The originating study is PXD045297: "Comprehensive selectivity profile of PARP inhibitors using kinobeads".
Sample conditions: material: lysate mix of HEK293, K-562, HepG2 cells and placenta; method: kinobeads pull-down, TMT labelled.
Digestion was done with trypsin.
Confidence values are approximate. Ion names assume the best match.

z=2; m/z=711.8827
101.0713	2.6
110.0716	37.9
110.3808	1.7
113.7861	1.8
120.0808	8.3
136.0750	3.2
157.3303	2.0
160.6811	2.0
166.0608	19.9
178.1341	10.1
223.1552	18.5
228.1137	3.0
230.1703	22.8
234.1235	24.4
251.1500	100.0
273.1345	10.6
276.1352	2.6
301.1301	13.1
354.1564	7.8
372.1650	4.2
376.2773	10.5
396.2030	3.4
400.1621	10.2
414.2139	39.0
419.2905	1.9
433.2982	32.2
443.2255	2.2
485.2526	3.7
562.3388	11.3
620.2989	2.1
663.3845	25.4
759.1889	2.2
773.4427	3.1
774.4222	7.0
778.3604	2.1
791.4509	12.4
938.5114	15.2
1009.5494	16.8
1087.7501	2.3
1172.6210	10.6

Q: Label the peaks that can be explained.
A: imm Q 101.0713, imm H 110.0716, imm F 120.0808, imm Y 136.0750, a2 223.1552, cleaved tag 230.1703, b2 251.1500, internal HY-CO 273.1345, internal FQ 276.1352, internal HY 301.1301, internal HYA 372.1650, y1 376.2773, b3-H2O 396.2030, b3 414.2139, y2 433.2982, b4 485.2526, y3 562.3388, y4 663.3845, y5-H2O 773.4427, y5-NH3 774.4222, y5 791.4509, y6 938.5114, y7 1009.5494, y8 1172.6210

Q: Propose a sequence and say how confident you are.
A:
1) LHYAFQTEGK(tmt) | 99%

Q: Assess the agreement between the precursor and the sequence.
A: The m/z should be 711.8826 in theory, so the error is +0.2 ppm.